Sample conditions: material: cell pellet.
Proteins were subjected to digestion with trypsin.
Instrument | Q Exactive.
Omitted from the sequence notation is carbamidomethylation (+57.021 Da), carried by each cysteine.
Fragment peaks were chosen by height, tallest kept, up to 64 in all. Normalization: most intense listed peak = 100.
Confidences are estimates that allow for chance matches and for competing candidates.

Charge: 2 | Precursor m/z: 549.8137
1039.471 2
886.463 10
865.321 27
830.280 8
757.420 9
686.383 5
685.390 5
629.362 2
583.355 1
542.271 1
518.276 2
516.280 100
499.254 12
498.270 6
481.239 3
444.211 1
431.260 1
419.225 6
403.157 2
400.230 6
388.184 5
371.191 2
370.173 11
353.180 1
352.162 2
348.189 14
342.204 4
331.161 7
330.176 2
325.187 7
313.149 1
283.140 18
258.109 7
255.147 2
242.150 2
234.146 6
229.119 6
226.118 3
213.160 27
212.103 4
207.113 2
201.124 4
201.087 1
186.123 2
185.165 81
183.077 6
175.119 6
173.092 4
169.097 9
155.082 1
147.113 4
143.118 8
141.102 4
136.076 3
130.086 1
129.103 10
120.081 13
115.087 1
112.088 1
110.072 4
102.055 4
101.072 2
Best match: LVEAGIPANSK
Estimated confidence: 99%
Other candidates: none
PTMs: none; Formula: C48H83N13O16; Error: +4.3 ppm; Explained intensity: 75%; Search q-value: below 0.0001; Protein: DNA-directed RNA polymerase subunit beta (rpoB, A0AA87NM94); Precursor neutral mass: 1097.613 Da
Fragment annotation: imm. E at 102.055, y1-H2O at 129.103, y1-NH3 at 130.086, internal PA-CO at 141.102, y1 at 147.113, internal PA at 169.097, internal EA-CO at 173.092, internal EA-H2O at 183.077, a2 at 185.165, internal EA at 201.087, internal VE-CO at 201.124, b2 at 213.160, internal VE at 229.119, y2 at 234.146, internal AGI at 242.150, internal EAG at 258.109, internal PAN at 283.140, y3-H2O at 330.176, y3-NH3 at 331.161, b3 at 342.204, y3 at 348.189, internal PANS at 370.173, internal EAGI at 371.191, y4 at 419.225, y5-H2O at 498.270, y5-NH3 at 499.254, y5 at 516.280, y6 at 629.362, y7 at 686.383, y8 at 757.420, y9 at 886.463